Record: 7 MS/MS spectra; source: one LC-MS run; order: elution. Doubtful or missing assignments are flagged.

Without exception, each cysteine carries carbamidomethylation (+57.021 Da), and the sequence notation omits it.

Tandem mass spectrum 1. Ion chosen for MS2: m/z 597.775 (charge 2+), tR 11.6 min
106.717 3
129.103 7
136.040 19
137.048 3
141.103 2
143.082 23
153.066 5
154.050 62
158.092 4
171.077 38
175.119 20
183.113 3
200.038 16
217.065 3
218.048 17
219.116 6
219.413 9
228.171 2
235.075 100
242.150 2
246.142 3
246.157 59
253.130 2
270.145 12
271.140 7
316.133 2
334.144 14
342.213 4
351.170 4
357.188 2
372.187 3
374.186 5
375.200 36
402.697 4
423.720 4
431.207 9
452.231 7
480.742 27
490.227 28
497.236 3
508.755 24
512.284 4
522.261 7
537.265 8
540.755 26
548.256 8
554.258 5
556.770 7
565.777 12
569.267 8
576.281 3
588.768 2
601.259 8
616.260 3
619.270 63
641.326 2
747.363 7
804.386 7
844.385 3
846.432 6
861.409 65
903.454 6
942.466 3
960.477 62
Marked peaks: 175.119: y1 +R, 246.157: y2 +A, 375.200: y3 +E, 490.227: y4 +D, 619.270: y5 +E, 861.409: y6 +K(+114.04), 431.207: y6++, 960.477: y7 +V, 480.742: y7++, 554.258: y8++ +M(+15.99), 235.075: b2 +SM(+15.99), 334.144: b3 +V, 576.281: b4 +K(+114.04), 158.092: y1-NH3, 357.188: y3-H2O, 601.259: y5-H2O, 844.385: y6-NH3, 942.466: y7-H2O, 522.261: y8-CH4SO++, 171.077: b2-CH4SO, 217.065: b2-H2O, 270.145: b3-CH4SO, 316.133: b3-H2O, 512.284: b4-CH4SO, 641.326: b5-CH4SO, 565.777: prec-CH4SO++, 588.768: prec-H2O++, 342.213: internal-VK(+114.04), 372.187: internal-K(+114.04)E, 616.260: internal-K(+114.04)EDE
Proposed peptide: SM(+15.99)VK(+114.04)EDEAR
ID confidence: 99%
Other candidates: nothing close
Monoisotopic mass: 1193.5347 Da; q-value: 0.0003; From protein: ADP-ribosylation factor-binding protein GGA3 (GGA3, Q9NZ52)

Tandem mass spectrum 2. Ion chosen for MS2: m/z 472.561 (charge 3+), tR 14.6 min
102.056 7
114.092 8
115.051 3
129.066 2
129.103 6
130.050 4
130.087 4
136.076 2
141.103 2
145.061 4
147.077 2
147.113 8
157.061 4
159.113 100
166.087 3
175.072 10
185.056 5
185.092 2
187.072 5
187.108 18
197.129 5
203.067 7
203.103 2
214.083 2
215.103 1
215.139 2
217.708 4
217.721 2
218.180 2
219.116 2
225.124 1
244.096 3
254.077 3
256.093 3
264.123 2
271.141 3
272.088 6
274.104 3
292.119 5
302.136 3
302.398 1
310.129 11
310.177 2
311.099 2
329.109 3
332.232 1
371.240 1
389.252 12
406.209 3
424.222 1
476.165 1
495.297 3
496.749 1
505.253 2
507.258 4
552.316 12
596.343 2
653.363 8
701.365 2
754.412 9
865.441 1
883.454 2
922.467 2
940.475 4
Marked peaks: 147.113: y1 +K, 389.252: y2 +K(+114.04), 552.316: y3 +Y, 653.363: y4 +T, 754.412: y5 +T, 883.454: y6 +E, 940.475: y7 +G, 187.108: b2 +SV, 302.136: b3 +D, 129.103: y1-H2O, 130.087: y1-NH3, 371.240: y2-H2O, 865.441: y6-H2O, 922.467: y7-H2O, 505.253: y8-H2O++, 159.113: a2, 145.061: internal-SG, 147.077: internal-SS-CO, 157.061: internal-SS-H2O, 175.072: internal-SS, 185.056: internal-DS-H2O, 185.092: internal-TT-H2O, 187.072: internal-GE, 203.067: internal-DS, 203.103: internal-TT, 215.103: internal-VD, 256.093: internal-SGE-H2O, 274.104: internal-SGE, 406.209: internal-YK(+114.04), 507.258: internal-TYK(+114.04), 102.056: immonium E, 136.076: immonium Y
Proposed peptide: SVDSSGETTYK(+114.04)K
ID confidence: 99%
Other candidates: nothing close
Monoisotopic mass: 1414.6576 Da; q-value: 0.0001; From protein: Phosphatidylinositol 4-phosphate 5-kinase type-1 alpha (PIP5K1A, Q99755)

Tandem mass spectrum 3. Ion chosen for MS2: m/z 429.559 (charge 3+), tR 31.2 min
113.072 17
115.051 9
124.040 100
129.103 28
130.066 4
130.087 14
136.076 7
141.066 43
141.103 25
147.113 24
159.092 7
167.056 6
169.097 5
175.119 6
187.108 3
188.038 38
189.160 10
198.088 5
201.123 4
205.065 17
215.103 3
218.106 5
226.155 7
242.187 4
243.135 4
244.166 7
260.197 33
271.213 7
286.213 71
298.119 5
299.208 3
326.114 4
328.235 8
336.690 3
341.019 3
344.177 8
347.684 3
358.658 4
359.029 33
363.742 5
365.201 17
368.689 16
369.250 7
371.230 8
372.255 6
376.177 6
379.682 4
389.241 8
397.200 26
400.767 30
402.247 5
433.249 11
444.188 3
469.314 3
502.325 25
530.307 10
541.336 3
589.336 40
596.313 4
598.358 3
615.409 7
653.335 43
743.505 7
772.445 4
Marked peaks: 175.119: y1 +R, 402.247: y3 +NL, 530.307: y4 +Q, 772.445: y5 +K(+114.04), 215.103: b2 +VD, 187.108: a2, 159.092: immonium W
Proposed peptide: VDNWK(+114.04)QNLR
ID confidence: 90%
Other candidates: nothing close
Monoisotopic mass: 1285.6527 Da; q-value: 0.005; From protein: Ubiquitin carboxyl-terminal hydrolase 22 (USP22, Q9UPT9)

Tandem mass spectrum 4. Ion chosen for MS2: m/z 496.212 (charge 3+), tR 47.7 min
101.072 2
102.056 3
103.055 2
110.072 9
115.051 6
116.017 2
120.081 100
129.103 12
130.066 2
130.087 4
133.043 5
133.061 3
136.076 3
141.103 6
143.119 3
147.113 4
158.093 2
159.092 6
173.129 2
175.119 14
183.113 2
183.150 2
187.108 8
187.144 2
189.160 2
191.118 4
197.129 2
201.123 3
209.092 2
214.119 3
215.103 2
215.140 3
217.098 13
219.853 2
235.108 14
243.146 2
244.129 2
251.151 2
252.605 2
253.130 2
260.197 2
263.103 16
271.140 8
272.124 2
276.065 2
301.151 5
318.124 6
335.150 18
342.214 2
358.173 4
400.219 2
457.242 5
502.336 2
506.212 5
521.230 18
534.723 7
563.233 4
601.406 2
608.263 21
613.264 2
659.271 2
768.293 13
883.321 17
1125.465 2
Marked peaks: 175.119: y1 +R, 335.150: y2 +C, 521.230: y3 +W, 608.263: y4 +S, 768.293: y5 +C, 883.321: y6 +D, 1125.465: y7 +K(+114.04), 563.233: y7++, 263.103: b2 +FD, 158.093: y1-NH3, 318.124: y2-NH3, 252.605: y3-NH3++, 235.108: a2, 187.108: internal-DV-CO, 215.103: internal-DV, 276.065: internal-DC, 342.214: internal-VK(+114.04), 358.173: internal-K(+114.04)D, 457.242: internal-DVK(+114.04), 120.081: immonium F, 133.043: immonium C(cam), 159.092: immonium W
Proposed peptide: FDVK(+114.04)DCSWCR
ID confidence: 99%
Other candidates: nothing close
Monoisotopic mass: 1485.6129 Da; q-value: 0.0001; From protein: Leucine-zipper-like transcriptional regulator 1 (LZTR1, Q8N653)

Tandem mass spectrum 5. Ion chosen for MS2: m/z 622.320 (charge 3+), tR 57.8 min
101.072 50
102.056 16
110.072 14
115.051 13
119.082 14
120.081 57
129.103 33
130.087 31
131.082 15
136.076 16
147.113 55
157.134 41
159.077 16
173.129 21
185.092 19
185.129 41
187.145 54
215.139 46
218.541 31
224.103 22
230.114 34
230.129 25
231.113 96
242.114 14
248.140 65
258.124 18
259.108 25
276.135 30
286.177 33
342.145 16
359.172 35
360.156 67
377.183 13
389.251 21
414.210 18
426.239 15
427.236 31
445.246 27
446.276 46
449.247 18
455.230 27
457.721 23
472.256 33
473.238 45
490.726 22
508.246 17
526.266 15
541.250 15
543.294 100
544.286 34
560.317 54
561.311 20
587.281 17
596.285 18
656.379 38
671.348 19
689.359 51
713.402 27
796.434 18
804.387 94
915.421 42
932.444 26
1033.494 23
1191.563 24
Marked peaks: 147.113: y1 +K, 389.251: y2 +K(+114.04), 446.276: y3 +G, 560.317: y4 +N, 689.359: y5 +E, 804.387: y6 +D, 932.444: y7 +Q, 1033.494: y8 +T, 1191.563: y10 +GT, 596.285: y10++, 276.135: b2 +QF, 377.183: b3 +T, 129.103: y1-H2O, 130.087: y1-NH3, 671.348: y5-H2O, 915.421: y7-NH3, 457.721: y7-H2O++, 508.246: y8-H2O++, 587.281: y10-H2O++, 258.124: b2-H2O, 259.108: b2-NH3, 359.172: b3-H2O, 360.156: b3-NH3, 472.256: b4-H2O, 473.238: b4-NH3, 543.294: b5-H2O, 656.379: b6-H2O, 713.402: b7-H2O, 101.072: a1, 248.140: a2, 131.082: internal-GT-CO, 157.134: internal-LA-CO, 159.077: internal-GT, 185.129: internal-LA, 187.145: internal-TL-CO, 215.139: internal-TL, 230.114: internal-TQ, 286.177: internal-TLA, 414.210: internal-NGK(+114.04), 102.056: immonium E, 120.081: immonium F
Proposed peptide: QFTLALGTTQDENGK(+114.04)K
ID confidence: 99%
Other candidates: nothing close
Monoisotopic mass: 1863.9327 Da; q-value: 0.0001; From protein: Sphingomyelin phosphodiesterase 4 (SMPD4, Q9NXE4)

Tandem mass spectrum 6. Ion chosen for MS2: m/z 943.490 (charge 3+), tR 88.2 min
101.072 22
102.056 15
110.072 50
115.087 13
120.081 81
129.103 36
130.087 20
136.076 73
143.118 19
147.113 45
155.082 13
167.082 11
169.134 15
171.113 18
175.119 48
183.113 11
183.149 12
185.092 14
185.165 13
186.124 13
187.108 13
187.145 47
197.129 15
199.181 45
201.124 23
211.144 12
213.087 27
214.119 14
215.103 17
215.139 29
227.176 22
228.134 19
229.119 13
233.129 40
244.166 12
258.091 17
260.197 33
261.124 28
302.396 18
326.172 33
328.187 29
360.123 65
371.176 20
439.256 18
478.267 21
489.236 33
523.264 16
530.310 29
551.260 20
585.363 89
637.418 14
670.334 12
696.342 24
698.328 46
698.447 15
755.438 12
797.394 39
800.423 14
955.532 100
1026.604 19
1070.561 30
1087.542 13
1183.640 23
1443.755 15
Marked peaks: 147.113: y1 +K, 260.197: y2 +I, 585.363: y5 +PLD, 698.447: y6 +L, 955.532: y8 +PC, 478.267: y8++, 1070.561: y9 +D, 1183.640: y10 +L, 1443.755: y12 +PY, 227.176: b2 +LL, 755.438: b6, 1026.604: b9 +GLT, 129.103: y1-H2O, 130.087: y1-NH3, 199.181: a2, 326.172: internal-LDP, 360.123: internal-PDM(+15.99), 371.176: internal-PCL, 439.256: internal-LPLD, 489.236: internal-PYLD, 696.342: internal-PCLPLD, 101.072: immonium Q, 136.076: immonium Y
Proposed peptide: LLGK(+114.04)QTGLTPDM(+15.99)PYLDPCLPLDIK
ID confidence: 90%
Other candidates: nothing close
Monoisotopic mass: 2827.4500 Da; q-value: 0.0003; From protein: Ectonucleoside triphosphate diphosphohydrolase 4 (ENTPD4, Q9Y227)

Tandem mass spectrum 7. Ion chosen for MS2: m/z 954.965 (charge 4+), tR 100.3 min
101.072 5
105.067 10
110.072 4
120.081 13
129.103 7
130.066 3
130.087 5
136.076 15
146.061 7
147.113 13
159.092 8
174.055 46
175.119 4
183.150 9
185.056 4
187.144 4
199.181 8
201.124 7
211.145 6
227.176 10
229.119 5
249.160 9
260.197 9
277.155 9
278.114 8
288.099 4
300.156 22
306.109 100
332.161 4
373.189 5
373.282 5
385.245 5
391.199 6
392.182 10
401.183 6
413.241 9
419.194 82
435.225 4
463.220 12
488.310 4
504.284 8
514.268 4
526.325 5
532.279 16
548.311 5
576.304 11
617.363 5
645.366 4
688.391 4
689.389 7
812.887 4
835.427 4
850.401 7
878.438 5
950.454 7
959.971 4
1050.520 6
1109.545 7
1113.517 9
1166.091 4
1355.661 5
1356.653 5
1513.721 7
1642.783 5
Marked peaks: 147.113: y1 +K, 260.197: y2 +I, 850.401: y7, 1050.520: y9 +TV, 129.103: y1-H2O, 130.087: y1-NH3, 101.072: immonium Q, 120.081: immonium F, 136.076: immonium Y, 159.092: immonium W
Proposed peptide: ENLSK(+114.04)DLYLISQM(+15.99)DSDQFIPIWTVANM(+15.99)EEIK
ID confidence: 60%
Other candidates: nothing close

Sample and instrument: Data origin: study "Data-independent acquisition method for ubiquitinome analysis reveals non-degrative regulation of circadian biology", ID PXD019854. Biological source: Homo sapiens. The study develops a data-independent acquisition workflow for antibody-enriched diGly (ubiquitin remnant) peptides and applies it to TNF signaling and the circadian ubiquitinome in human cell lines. Sample details: strain: U2OS; material: cells; treatment: MG132 (proteasome inhibitor); dose: 10 µM; time: 4 h; medium: DMEM with 10% fetal bovine serum; extract: diGly (K-ε-GG) antibody enrichment; fraction: pool P2. The sample was digested using trypsin. Fragmentation by HCD; spectra measured on Q Exactive.